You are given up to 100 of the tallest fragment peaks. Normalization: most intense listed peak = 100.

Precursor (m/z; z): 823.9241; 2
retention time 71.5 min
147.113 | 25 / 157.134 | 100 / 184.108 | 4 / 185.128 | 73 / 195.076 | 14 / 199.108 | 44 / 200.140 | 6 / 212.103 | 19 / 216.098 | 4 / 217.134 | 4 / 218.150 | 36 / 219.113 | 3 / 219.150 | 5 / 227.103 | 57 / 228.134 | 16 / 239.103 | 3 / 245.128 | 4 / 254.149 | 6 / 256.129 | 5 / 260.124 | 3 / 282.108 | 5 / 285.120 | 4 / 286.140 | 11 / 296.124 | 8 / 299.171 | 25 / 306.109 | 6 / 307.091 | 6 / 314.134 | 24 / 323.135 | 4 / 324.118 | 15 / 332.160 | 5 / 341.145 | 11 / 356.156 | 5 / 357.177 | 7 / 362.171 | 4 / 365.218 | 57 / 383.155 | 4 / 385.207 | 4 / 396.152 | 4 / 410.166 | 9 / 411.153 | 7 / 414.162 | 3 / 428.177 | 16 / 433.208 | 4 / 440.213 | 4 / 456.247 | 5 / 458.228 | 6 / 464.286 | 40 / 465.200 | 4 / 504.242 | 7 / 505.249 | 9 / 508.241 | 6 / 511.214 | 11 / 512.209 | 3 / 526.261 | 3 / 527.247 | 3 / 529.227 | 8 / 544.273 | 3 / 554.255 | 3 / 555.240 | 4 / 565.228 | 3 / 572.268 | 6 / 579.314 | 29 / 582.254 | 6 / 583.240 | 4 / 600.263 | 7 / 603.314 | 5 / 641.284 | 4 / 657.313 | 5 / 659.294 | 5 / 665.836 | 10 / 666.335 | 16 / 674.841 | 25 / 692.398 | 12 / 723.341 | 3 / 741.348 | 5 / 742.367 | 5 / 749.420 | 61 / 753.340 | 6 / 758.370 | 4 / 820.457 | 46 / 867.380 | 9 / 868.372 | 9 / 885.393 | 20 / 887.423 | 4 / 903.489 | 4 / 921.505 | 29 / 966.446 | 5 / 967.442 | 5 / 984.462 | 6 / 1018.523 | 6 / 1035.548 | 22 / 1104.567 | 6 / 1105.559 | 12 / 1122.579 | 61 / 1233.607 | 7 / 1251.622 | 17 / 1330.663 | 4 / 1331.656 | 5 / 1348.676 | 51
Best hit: ALNPESNTAGLDVFAK, 0.99
Modifications: none
Molecular formula: C72H115N19O25
Calculated mass: 1645.8312 Da
Error: +1.5 ppm
Cleavages seen: 14 of 15
Protein match: Chloride intracellular channel protein 1 (CLIC1, F6ZHQ5)
Species: Equus caballus
Measured neutral mass: 1645.834 Da
Residues whose order the peaks leave open: A1-L2
Peaks accounted for: 147.113 y1, 157.134 a2, 184.108 int NP-CO, 185.128 b2, 199.108 int PE-CO, 200.140 y2-H2O, 212.103 int NP, 216.098 int NT, 218.150 y2, 219.113 int FA, 227.103 int PE, 228.134 int LN, 286.140 int GLD, 296.124 int PES-H2O, 299.171 b3, 314.134 int PES, 323.135 int NPE-H2O, 341.145 int NPE, 357.177 int AGLD, 362.171 int DVF, 365.218 y3, 385.207 int GLDV, 428.177 int NPES, 433.208 int DVFA, 464.286 y4, 508.241 b5-NH3, 529.227 int PESNT, 579.314 y5, 600.263 int PESNTA, 665.836 y13-H2O²⁺, 674.841 y13²⁺, 692.398 y6, 749.420 y7, 820.457 y8, 903.489 y9-H2O, 921.505 y9, 1018.523 y10-NH3, 1035.548 y10, 1104.567 y11-H2O, 1105.559 y11-NH3, 1122.579 y11, 1233.607 y12-H2O, 1251.622 y12, 1330.663 y13-H2O, 1331.656 y13-NH3, 1348.676 y13

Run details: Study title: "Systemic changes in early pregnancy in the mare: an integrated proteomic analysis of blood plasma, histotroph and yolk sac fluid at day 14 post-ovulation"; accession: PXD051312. Organism: Equus caballus. The proteins underwent trypsin digestion. For these spectra the fragmentation method was HCD.